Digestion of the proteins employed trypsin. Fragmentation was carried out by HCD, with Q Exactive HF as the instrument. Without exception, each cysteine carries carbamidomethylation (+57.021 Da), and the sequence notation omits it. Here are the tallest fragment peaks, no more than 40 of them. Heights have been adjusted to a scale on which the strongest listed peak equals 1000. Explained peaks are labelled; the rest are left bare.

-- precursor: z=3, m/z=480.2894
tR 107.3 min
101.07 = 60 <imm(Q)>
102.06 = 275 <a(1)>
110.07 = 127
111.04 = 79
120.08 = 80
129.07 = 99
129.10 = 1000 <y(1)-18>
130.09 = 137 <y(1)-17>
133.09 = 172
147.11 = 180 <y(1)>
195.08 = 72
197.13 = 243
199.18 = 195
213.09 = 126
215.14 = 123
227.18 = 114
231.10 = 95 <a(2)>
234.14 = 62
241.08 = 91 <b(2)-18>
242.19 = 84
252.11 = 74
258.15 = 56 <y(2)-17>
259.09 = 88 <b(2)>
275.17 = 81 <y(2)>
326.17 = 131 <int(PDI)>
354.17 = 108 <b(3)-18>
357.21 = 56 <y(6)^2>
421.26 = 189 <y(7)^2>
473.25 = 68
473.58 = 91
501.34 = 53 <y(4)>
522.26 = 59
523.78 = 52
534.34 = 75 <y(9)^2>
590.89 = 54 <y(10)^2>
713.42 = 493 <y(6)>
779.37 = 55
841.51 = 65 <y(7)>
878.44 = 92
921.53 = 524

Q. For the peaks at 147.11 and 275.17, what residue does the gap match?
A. Difference 128.06, in line with glutamine (Q) (residue mass 128.06).

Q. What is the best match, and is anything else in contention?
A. EELLIKPDILQK, firm

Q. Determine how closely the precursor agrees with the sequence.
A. The mass error is +1.5 ppm, as the calculated m/z is 480.2887.